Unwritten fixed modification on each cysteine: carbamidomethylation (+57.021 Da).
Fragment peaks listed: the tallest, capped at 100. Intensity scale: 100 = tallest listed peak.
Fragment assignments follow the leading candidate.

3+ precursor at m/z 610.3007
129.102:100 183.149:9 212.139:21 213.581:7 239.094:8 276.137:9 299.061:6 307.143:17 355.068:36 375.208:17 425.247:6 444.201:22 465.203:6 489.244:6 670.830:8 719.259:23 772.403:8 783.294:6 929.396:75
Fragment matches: y1-H2O (129.102) | b2-CH4SO (212.139) | b2 (276.137) | y2 (307.143) | b3 (375.208) | y3 (444.201) | y7(2+) (465.203) | b4 (489.244) | y11(2+) (670.830) | y5 (719.259) | b7 (772.403) | int(PICDHC) (783.294) | y7 (929.396)
Ranking:
1) M[Oxidation]KVNPSVKPICDHCK 0.99
Formula: C76H129N23O23S3; Mass error: +0.5 ppm; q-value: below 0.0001; Protein: 50S ribosomal protein L36 (rpmJ, A0ACD4B4N1); Measured neutral mass: 1827.880 Da

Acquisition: The material is from Microbacterium sp. Sample details: strain: Viu2A. Digestion of the proteins employed trypsin. The measurements were made on Q Exactive HF.